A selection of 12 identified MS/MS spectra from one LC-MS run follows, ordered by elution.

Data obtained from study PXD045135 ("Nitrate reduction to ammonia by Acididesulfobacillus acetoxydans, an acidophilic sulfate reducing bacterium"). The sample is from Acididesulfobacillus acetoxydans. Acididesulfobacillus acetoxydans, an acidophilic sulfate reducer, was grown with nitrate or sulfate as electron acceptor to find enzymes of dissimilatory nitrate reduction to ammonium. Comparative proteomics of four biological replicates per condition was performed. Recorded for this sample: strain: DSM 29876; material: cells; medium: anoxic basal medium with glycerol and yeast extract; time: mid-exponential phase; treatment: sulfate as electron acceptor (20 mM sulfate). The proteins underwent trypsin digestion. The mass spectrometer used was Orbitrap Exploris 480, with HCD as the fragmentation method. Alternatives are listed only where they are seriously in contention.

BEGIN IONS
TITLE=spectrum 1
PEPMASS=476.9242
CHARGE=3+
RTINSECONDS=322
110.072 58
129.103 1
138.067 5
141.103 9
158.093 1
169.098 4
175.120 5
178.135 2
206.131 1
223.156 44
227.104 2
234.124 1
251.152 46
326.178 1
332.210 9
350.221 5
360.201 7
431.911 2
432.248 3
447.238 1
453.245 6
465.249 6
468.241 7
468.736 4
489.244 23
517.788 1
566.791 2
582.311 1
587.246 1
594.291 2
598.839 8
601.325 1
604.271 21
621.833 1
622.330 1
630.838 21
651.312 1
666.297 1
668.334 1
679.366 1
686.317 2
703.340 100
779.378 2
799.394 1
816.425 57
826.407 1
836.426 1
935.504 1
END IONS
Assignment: APPEVVM[Oxidation]KEREK [highly likely, 90%]
Formula: C61H105N17O20S
Calculated mass: 1427.7443 Da
Precursor mass error: +4.6 ppm
Interpreted peaks:
129.103	y1-H2O
141.103	a2
169.098	b2
453.245	y11^3
517.788	y8^2
582.311	y9^2
598.839	y10-CH4SO^2
621.833	y10-H2O^2
622.330	y10-NH3^2
630.838	y10^2
679.366	y11^2
836.426	y6
935.504	y7
Probably co-isolated: HLVDEGQR (2+, m/z 477.24): y1 175.120, b2 251.152, b3 350.221, y3 360.201, b4 465.249, y4 489.244, b5 594.291, y5 604.271, b6 651.312, y6 703.340, y7 816.425

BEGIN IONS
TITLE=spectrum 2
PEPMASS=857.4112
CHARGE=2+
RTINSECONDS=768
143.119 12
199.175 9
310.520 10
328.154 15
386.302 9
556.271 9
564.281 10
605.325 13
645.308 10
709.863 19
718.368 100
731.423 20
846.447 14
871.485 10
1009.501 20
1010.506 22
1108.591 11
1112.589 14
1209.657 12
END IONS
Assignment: YDPETVYDEGKNRK [highly likely, 90%]
Formula: C74H112N20O27
Calculated mass: 1712.8006 Da
Precursor mass error: +4.2 ppm
Interpreted peaks:
328.154	PET internal
605.325	y10^2
709.863	y12-NH3^2
718.368	y12^2
731.423	y6
846.447	y7
1009.501	y8
1010.506	y8 isotope
1108.591	y9
1209.657	y10

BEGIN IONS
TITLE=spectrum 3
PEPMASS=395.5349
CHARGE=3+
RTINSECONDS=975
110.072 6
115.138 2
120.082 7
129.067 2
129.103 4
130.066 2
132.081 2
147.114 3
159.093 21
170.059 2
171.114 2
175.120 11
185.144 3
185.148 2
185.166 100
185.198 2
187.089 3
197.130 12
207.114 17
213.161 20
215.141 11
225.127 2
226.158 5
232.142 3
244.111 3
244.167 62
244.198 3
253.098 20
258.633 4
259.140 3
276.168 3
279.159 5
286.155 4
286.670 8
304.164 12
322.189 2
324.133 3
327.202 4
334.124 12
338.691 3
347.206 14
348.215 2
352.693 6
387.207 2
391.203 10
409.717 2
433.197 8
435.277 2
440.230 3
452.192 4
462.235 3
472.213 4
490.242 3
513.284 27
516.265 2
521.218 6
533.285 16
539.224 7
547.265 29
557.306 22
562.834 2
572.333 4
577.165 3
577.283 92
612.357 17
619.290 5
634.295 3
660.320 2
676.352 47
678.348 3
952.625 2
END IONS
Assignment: DAHQSLWATR [highly likely, 90%]
Formula: C51H77N17O16
Calculated mass: 1183.5734 Da
Precursor mass error: +8.0 ppm
Interpreted peaks:
110.072	H immonium
159.093	W immonium
175.120	y1
258.633	y4-NH3^2
259.140	y2-NH3
276.168	y2
324.133	b3
347.206	y3
452.192	b4
516.265	y4-NH3
521.218	b5-H2O
533.285	y4
539.224	b5
634.295	b6-H2O

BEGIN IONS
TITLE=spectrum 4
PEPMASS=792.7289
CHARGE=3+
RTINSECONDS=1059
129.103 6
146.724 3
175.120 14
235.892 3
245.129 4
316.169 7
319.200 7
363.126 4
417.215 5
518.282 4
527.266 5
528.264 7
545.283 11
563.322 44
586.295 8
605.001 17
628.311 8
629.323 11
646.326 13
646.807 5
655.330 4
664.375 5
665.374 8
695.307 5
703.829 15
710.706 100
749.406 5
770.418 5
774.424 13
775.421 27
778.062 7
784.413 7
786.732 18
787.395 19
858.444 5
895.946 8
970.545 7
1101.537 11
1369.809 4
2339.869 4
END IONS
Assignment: MDSTENRSTIRDISLAPQGER [highly likely, 90%]
Formula: C95H162N32O37S
Calculated mass: 2375.1499 Da
Precursor mass error: +6.3 ppm
Interpreted peaks:
175.120	y1
245.129	y4^2
586.295	y5
695.307	b12-NH3^2
703.829	b12^2
710.706	y19^3
770.418	y7
786.732	precursor-H2O^3
895.946	b16^2
970.545	y9
1101.537	b20^2

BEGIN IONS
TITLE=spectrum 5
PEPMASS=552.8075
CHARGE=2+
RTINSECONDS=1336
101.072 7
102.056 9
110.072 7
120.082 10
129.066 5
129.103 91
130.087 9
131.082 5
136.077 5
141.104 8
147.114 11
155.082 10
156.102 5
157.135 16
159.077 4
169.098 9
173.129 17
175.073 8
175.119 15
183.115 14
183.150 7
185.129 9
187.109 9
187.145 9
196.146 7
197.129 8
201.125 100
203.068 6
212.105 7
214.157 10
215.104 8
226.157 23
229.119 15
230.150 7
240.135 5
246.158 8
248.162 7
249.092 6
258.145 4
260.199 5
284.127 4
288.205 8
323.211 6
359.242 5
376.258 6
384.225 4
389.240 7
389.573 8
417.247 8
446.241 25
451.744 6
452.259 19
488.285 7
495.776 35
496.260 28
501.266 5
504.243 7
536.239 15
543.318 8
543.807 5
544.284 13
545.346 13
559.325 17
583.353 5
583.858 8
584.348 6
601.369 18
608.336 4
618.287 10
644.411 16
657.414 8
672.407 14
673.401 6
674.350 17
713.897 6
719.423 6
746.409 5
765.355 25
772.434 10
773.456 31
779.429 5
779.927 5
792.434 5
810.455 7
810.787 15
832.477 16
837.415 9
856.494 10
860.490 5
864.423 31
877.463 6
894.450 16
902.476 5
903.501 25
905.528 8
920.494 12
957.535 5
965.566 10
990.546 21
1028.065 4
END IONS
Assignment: ALM[Oxidation]TALEIAR [highly likely, 90%]
Formula: C47H85N13O15S
Calculated mass: 1103.6009 Da
Precursor mass error: -0.4 ppm
Interpreted peaks:
102.056	E immonium
157.135	a2
175.119	y1
185.129	b2
246.158	y2
359.242	y3
451.744	y8-H2O^2
488.285	y4
543.807	precursor-H2O^2
583.353	y5-H2O
584.348	y5-NH3
601.369	y5
672.407	y6
773.456	y7
856.494	y8-CH4SO
902.476	y8-H2O
920.494	y8
Probably co-isolated: QIVFNEEAR (2+, m/z 553.29): y4 504.243, y5 618.287, y6 765.355, y7 864.423

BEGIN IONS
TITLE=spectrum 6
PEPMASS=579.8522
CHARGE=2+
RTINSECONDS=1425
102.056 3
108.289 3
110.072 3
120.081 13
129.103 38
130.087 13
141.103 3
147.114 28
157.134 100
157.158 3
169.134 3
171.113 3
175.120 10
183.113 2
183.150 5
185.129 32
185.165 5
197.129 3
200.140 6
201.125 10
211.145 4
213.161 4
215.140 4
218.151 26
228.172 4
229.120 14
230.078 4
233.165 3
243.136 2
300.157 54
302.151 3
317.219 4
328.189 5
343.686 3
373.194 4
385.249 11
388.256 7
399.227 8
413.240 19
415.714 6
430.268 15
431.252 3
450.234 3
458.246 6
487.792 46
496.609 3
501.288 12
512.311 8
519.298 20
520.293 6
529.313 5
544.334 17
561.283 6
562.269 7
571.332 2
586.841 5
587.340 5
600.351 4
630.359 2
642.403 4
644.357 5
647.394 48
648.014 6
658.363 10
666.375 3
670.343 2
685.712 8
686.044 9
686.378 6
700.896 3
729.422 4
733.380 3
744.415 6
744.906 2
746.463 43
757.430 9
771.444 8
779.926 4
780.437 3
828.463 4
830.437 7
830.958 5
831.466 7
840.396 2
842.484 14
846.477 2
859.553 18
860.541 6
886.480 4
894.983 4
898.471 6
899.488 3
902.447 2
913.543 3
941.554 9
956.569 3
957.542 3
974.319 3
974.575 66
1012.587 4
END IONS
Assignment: AIDLVKMAVAK [almost certain, 99%]
Formula: C52H95N13O14S
Calculated mass: 1157.6842 Da
Precursor mass error: +4.9 ppm
Interpreted peaks:
129.103	y1-H2O
130.087	y1-NH3
147.114	y1
157.134	a2
171.113	AV internal
185.129	b2
185.165	LV-CO internal
200.140	y2-H2O
201.125	y2-NH3
213.161	LV internal
218.151	y2
228.172	VK internal
229.120	ID internal
300.157	b3
317.219	y3
328.189	DLV internal
373.194	MAVA internal
385.249	a4
388.256	y4
413.240	b4
487.792	y9^2
512.311	b5
519.298	y5
544.334	y10^2
647.394	y6
746.463	y7
771.444	b7
842.484	b8
859.553	y8
941.554	b9
956.569	y9-H2O
957.542	y9-NH3
974.575	y9
1012.587	b10

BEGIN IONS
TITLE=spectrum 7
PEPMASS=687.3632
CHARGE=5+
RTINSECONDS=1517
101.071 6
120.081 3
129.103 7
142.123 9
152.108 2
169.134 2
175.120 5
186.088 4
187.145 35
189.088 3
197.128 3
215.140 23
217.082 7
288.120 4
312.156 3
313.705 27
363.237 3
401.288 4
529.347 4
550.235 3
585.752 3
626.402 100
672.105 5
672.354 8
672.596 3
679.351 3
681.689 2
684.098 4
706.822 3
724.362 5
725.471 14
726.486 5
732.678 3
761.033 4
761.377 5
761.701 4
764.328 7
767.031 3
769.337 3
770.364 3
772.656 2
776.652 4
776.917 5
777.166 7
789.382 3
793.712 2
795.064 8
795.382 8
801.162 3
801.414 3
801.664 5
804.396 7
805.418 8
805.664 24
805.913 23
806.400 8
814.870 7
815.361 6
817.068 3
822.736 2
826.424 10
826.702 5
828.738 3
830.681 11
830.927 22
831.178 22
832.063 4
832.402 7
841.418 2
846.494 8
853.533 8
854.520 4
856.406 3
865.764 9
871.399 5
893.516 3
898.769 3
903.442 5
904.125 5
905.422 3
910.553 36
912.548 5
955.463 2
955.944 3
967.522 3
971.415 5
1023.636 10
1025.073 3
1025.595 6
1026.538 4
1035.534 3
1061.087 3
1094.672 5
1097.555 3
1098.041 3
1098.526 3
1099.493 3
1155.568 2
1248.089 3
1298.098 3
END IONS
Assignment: ITDGGGGGRPDMAQAGGKDPGKVSEALGQVPQIIR [highly likely, 90%]
Formula: C144H242N46O49S
Calculated mass: 3431.7579 Da
Precursor mass error: +6.3 ppm
Interpreted peaks:
101.071	Q immonium
175.120	y1
186.088	GQ internal
187.145	a2
189.088	TD-CO internal
197.128	b2-H2O
215.140	b2
217.082	TD internal
288.120	SEA internal
312.156	b3-H2O
313.705	y5^2
363.237	y6^2
401.288	y3
529.347	y4
626.402	y5
725.471	y6
846.494	y16^2
853.533	y7
871.399	b19^2
893.516	y8-NH3
903.442	b29^3
910.553	y8
1023.636	y9
1025.073	y20^2
1094.672	y10

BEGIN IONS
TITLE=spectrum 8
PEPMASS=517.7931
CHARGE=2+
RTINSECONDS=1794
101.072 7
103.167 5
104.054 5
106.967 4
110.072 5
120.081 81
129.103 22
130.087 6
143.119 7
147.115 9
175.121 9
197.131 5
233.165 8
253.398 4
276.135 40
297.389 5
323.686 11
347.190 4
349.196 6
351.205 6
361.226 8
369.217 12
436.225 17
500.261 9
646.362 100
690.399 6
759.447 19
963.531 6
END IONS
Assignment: AGFLPISAMK [almost certain, 99%]
Formula: C48H79N11O12S
Calculated mass: 1033.5630 Da
Precursor mass error: +8.3 ppm
Interpreted peaks:
101.072	a2
104.054	M immonium
120.081	F immonium
129.103	y1-H2O
130.087	y1-NH3
147.115	y1
276.135	b3
323.686	y6^2
349.196	y3
369.217	PISA internal
436.225	y4
646.362	y6
759.447	y7
963.531	y9

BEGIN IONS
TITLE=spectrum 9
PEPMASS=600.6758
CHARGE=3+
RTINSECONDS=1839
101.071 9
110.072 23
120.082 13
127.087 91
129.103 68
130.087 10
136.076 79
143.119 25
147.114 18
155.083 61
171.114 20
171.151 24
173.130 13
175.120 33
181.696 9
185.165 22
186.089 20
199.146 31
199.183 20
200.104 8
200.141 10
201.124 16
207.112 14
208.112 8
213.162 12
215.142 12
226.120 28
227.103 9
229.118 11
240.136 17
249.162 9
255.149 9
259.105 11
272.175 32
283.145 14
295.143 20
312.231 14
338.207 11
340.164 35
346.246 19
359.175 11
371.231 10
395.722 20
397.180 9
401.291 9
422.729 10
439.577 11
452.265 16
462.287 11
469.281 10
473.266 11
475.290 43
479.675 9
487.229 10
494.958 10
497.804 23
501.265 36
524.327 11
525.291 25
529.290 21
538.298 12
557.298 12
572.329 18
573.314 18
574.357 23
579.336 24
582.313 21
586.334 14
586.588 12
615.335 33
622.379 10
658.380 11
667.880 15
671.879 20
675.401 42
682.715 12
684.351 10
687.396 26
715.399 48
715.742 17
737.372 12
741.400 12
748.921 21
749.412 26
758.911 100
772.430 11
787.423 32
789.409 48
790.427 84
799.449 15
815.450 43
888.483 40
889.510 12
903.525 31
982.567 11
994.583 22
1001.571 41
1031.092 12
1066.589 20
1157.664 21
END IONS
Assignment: GLLSSLLDDNAREIKR [almost certain, 99%]
Formula: C76H134N24O26
Calculated mass: 1798.9901 Da
Precursor mass error: +8.6 ppm
Interpreted peaks:
143.119	a2
171.114	b2
175.120	y1
200.141	y3-NH3^2
371.231	b4
615.335	y10^2
671.879	y11^2
684.351	b13-NH3^2
715.399	y12^2
749.412	b14^2
758.911	y13^2
799.449	b8
815.450	y14^2
1001.571	y8
Probably co-isolated: GPANPEVKEKVLAYLDTVEKAK (4+, m/z 600.59): y1 147.114, b2 155.083, b3 226.120, b4 340.164, y3 346.246, y4 475.290, y5 574.357, y8 903.525, y9 1066.589

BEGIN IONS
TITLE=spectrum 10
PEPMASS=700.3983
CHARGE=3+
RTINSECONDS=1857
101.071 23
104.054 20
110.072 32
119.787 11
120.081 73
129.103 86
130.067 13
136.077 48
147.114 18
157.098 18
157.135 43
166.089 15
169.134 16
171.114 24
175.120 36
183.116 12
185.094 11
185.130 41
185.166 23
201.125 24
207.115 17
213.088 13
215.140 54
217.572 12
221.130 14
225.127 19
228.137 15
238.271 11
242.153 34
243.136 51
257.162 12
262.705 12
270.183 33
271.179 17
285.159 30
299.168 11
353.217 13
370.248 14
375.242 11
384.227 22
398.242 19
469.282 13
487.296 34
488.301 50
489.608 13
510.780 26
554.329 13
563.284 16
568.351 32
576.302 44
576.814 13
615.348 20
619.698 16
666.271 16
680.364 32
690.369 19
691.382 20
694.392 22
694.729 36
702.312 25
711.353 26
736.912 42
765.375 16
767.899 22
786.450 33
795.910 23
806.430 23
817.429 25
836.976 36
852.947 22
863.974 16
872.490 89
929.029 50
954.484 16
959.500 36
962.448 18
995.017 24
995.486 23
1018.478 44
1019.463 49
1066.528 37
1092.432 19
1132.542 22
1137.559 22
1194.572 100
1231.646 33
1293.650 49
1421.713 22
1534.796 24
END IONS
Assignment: ELIATVLKETEAEQQKIR [highly likely, 90%]
Formula: C91H159N25O31
Calculated mass: 2098.1634 Da
Precursor mass error: +4.6 ppm
Interpreted peaks:
101.071	Q immonium
175.120	y1
215.140	a2
225.127	b2-H2O
243.136	b2
271.179	y2-NH3
370.248	QKI internal
680.364	y11^2
694.392	precursor-H2O^3
694.729	precursor-NH3^3
736.912	y12^2
786.450	y13^2
836.976	y14^2
863.974	y15-NH3^2
872.490	y7
929.029	y16^2
1231.646	y10
Probably co-isolated: LAGGVAVIQVGAATETEMKEK (3+, m/z 701.38): y1 147.114, b2 185.130, b3 242.153, b5 398.242, b6 469.282, b7 568.351, y8 995.486, y10 1137.559, y11 1194.572, y12 1293.650, y13 1421.713, y14 1534.796

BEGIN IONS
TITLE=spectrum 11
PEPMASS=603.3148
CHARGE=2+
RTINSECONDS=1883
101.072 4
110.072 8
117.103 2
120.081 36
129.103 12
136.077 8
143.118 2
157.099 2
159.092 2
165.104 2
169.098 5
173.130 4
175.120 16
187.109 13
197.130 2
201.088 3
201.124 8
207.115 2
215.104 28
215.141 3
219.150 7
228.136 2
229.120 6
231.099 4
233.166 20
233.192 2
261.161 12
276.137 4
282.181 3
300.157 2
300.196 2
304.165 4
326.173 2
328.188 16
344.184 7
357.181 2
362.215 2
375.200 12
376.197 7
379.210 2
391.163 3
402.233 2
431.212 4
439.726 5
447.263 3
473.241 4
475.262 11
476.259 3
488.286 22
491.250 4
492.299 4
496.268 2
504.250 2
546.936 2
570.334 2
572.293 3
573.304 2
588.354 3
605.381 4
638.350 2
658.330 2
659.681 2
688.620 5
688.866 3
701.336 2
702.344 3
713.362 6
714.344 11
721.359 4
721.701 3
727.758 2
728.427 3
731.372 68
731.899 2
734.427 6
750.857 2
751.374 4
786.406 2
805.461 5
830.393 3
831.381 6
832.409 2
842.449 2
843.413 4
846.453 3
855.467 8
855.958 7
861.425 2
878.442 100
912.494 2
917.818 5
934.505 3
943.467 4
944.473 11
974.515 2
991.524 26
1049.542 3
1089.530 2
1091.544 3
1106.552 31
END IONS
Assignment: VDIFQDIAER [almost certain, 99%]
Formula: C53H84N14O18
Calculated mass: 1204.6088 Da
Precursor mass error: +5.2 ppm
Interpreted peaks:
101.072	Q immonium
120.081	F immonium
175.120	y1
187.109	a2
201.088	AE internal
201.124	DI-CO internal
215.104	b2
229.120	DI internal
233.166	IF-CO internal
261.161	IF internal
276.137	FQ internal
300.157	DIA internal
300.196	a3
304.165	y2
328.188	b3
357.181	y6-H2O^2
375.200	y3
391.163	FQD internal
431.212	y7-NH3^2
439.726	y7^2
447.263	a4
475.262	b4
488.286	y4
496.268	y8^2
504.250	DIFQ internal
713.362	y6-H2O
714.344	y6-NH3
731.372	y6
861.425	y7-NH3
878.442	y7
991.524	y8
1089.530	y9-NH3
1106.552	y9

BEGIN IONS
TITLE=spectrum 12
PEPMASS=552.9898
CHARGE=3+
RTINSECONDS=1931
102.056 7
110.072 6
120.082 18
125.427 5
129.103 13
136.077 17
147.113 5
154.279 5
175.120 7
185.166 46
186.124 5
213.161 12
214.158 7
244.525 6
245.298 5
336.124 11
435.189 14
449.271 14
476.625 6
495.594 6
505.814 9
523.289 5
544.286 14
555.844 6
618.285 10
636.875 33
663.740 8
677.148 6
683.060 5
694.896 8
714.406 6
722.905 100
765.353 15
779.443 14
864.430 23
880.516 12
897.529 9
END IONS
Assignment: VIGDYVIPQLDRLR [highly likely, 90%]
Formula: C75H125N21O21
Calculated mass: 1655.9359 Da
Precursor mass error: +7.0 ppm
Interpreted peaks:
136.077	Y immonium
175.120	y1
185.166	a2
213.161	b2
336.124	GDY internal
435.189	GDYV internal
449.271	y7^2
505.814	y8^2
636.875	y10^2
722.905	y12^2
779.443	y13^2
880.516	y7-NH3
897.529	y7